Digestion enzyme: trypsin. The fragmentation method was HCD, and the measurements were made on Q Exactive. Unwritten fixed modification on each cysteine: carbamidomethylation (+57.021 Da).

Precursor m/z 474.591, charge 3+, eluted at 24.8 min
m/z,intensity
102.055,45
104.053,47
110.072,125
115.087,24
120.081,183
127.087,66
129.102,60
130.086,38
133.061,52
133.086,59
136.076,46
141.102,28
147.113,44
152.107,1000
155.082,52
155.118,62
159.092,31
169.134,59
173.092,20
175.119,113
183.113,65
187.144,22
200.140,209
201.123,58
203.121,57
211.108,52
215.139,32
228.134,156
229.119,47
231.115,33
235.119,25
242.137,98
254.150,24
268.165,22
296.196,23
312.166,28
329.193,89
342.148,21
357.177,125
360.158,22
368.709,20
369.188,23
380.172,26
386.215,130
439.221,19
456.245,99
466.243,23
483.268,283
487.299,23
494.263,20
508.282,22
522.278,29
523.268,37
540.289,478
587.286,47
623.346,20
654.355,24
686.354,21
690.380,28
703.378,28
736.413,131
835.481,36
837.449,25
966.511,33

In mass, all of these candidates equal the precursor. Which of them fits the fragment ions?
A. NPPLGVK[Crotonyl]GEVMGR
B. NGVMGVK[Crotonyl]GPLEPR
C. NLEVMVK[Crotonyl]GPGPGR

Candidate C: NLEVMVK[Crotonyl]GPGPGR. Matched b and y ion counts: 2 for A, 2 for B and 16 for C.

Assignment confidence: confident, 99%
Peak labels:
102.055 → imm. E
104.053 → imm. M
127.087 → internal GP-CO
155.082 → internal GP
175.119 → y1
200.140 → a2
201.123 → internal EV-CO
203.121 → internal VM-CO
211.108 → b2-NH3
228.134 → b2
229.119 → internal EV
231.115 → internal VM
242.137 → y5++
254.150 → internal K[Crotonyl]G
296.196 → internal VK[Crotonyl]
312.166 → y3-NH3
329.193 → y3
342.148 → internal EVM-H2O
357.177 → b3
360.158 → internal EVM
368.709 → y7++
369.188 → y4-NH3
386.215 → y4
439.221 → b4-NH3
456.245 → b4
466.243 → y5-NH3
483.268 → y5
523.268 → y6-NH3
540.289 → y6
587.286 → b5
654.355 → y12++
686.354 → b6
736.413 → y7
835.481 → y8
966.511 → y9